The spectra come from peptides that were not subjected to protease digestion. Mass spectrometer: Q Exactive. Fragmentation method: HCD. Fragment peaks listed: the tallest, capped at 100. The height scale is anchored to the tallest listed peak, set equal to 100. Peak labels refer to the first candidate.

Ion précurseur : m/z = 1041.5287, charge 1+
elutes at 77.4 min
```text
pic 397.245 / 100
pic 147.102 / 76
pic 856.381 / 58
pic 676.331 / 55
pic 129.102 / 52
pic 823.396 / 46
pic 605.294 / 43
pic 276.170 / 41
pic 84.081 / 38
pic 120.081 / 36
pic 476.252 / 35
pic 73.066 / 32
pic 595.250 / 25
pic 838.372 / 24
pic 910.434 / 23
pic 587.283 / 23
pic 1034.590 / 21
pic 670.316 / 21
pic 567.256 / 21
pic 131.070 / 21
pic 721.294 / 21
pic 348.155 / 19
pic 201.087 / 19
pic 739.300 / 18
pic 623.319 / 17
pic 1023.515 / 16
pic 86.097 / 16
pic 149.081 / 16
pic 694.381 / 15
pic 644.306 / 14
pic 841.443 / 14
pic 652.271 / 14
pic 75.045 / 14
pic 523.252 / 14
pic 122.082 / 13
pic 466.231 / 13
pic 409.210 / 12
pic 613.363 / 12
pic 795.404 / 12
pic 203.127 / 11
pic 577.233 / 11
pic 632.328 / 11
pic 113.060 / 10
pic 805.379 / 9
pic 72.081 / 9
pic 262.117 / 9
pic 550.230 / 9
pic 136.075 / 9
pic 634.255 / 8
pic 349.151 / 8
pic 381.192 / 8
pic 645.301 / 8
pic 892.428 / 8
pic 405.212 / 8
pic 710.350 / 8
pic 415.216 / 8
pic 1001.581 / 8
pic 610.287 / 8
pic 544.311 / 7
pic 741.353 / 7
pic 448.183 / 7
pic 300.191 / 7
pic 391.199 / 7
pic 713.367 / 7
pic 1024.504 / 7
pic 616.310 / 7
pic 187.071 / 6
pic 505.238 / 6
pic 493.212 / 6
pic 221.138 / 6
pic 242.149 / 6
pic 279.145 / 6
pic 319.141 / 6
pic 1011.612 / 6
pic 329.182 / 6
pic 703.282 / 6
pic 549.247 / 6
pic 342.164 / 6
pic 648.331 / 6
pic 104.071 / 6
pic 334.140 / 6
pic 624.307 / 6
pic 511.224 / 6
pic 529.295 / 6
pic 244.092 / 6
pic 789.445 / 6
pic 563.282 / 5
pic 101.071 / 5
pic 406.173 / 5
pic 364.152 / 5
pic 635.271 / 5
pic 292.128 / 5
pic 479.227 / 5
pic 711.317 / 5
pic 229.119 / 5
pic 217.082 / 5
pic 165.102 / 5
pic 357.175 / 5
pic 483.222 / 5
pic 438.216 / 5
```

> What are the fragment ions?
b6 676.331, b7 823.396, b5 605.294, immonium K-NH3 84.081, immonium F 120.081, b4 476.252, b8 910.434, b5-H2O 587.283, b3 348.155, b2 201.087, prec-H2O 1023.515, immonium L/I 86.097, y6 694.381, y7 841.443, a7 795.404, b7-H2O 805.379, b8-H2O 892.428, internal EFK 405.212, prec-NH3 1024.504, internal KEA 329.182

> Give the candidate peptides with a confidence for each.
AEFKEAFSL, 99%